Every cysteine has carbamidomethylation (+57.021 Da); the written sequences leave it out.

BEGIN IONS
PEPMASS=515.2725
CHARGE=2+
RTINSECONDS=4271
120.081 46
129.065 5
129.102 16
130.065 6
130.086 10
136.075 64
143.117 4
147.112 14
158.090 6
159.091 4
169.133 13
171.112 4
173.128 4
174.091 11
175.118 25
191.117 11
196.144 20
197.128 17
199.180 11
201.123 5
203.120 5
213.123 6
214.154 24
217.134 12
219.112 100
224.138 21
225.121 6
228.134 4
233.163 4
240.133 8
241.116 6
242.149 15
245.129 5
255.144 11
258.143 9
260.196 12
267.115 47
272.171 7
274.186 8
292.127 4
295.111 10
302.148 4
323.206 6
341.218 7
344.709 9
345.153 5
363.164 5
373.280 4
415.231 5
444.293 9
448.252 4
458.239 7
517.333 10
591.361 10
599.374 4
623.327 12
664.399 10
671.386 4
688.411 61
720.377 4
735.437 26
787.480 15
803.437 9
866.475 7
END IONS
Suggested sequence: YMAFGSLLK, probability 95%
Elemental formula: C49H76N10O12S
Calculated mass: 1028.5365 Da
Backbone bonds with an ion: 7 of 8
Observed mass: 1028.530 Da
Peptide ends: one end was not made by the enzyme
Peak assignments: Y immonium 136.08 | a2 267.12 | F immonium 120.08 | y7 735.44 | y1-H2O 129.10 | y1 147.11 | y2 260.20 | y6 664.40 | b2 295.11 | y1-NH3 130.09 | y5 517.33 | internal-GSL 258.14 | internal-GSL-H2O 240.13 | y8 866.48 | internal-AFGS 363.16 | internal-FGS 292.13 | y3 373.28

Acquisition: Organism of origin: Mus musculus. The sample: material: male germ cells; fraction: fraction 5. The peptides result from digestion with trypsin. For these measurements the instrument was Q Exactive HF and fragmentation was done by HCD.